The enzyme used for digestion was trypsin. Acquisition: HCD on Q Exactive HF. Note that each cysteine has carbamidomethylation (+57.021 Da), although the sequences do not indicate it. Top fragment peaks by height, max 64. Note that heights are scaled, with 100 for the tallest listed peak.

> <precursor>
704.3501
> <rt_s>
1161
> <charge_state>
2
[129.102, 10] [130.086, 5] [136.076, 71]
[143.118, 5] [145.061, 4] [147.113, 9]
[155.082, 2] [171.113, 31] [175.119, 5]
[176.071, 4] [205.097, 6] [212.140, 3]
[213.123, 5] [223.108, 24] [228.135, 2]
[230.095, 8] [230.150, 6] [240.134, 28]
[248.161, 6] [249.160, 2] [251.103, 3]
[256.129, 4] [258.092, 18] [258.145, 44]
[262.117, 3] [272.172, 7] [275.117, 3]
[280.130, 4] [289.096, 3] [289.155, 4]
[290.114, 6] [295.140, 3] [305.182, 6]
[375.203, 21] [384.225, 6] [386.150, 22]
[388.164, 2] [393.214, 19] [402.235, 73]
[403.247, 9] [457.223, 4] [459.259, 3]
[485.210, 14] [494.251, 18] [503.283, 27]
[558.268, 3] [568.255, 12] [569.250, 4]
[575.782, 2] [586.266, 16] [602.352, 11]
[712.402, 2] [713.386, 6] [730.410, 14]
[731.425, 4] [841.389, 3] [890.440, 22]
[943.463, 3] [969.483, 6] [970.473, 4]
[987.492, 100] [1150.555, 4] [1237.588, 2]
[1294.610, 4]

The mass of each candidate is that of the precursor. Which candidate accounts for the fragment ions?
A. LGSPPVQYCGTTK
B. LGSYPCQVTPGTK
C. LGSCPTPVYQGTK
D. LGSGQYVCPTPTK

Best fit: B

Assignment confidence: near certain
Fragment matches:
129.102  y1-H2O
130.086  y1-NH3
136.076  imm(Y)
143.118  a2
145.061  int. GS
147.113  y1
155.082  int. PG
171.113  b2
223.108  int. SY-CO
228.135  int. QV
230.095  int. PC-CO
230.150  a3
240.134  b3-H2O
248.161  y2
251.103  int. SY
256.129  int. TPG
258.092  int. PC
258.145  b3
289.096  int. CQ
305.182  y3
384.225  y4-H2O
386.150  int. PCQ
388.164  int. CQV
402.235  y4
494.251  y9++
503.283  y5
575.782  y10++
586.266  int. PCQVT
602.352  y6
712.402  y7-H2O
713.386  y7-NH3
730.410  y7
890.440  y8
969.483  y9-H2O
970.473  y9-NH3
987.492  y9
1150.555  y10
1237.588  y11
1294.610  y12